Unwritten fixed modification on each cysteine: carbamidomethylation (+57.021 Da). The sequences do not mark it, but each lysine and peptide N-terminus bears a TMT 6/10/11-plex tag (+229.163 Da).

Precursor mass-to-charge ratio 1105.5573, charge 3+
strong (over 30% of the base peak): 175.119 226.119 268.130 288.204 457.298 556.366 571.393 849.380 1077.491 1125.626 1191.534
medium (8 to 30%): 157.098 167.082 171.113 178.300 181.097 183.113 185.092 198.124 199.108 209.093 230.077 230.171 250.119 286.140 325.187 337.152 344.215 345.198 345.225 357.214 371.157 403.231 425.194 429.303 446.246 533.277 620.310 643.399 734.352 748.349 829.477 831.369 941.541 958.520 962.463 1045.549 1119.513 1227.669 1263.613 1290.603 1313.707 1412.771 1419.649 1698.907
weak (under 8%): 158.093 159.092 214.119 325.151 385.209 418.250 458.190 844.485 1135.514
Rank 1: DTSSNDIN[+0.9840]GGVEPTPSTVSTPSPSADLLGLR (prob. 99%)
Calculated mass: 3313.6364 Da
Intensity explained: 65%
Bonds covered: 20 of 30
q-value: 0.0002
From protein: AP-2 complex subunit alpha-1 (Ap2a1, P17426)
Location: 634-664
Order not shown by the fragments: P13-T17, S19-T20, P21-S22, S24-D26
Annotation:
- 157.098: int GV
- 158.093: y1-NH3
- 167.082: int PS-H2O
- 171.113: int LG
- 175.119: y1
- 181.097: int PT-H2O
- 185.092: int PS
- 199.108: int PT
- 214.119: int GGV
- 230.077: int ND
- 230.171: whole tag
- 286.140: int IN[+0.9840]G
- 288.204: y2
- 345.198: b1
- 345.225: y3
- 371.157: int PSAD
- 385.209: int PSTV
- 418.250: a2
- 446.246: b2
- 458.190: int NDIN[+0.9840]
- 533.277: b3
- 571.393: y5
- 620.310: b4
- 734.352: b5
- 831.369: b6-H2O
- 844.485: y8
- 849.380: b6
- 941.541: y9
- 962.463: b7
- 1077.491: b8
- 1125.626: y11
- 1191.534: b10
- 1290.603: b11
- 1313.707: y13
- 1412.771: y14
- 1419.649: b12

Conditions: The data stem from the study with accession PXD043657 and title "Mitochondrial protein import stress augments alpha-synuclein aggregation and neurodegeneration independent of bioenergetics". Source organism: Mus musculus. Experimental condition: material: spinal cord, Triton X-100 insoluble fraction; extract: 0.5% Triton X-100 insoluble fraction. Proteins were subjected to digestion with trypsin. Instrument of acquisition: Orbitrap Fusion Lumos.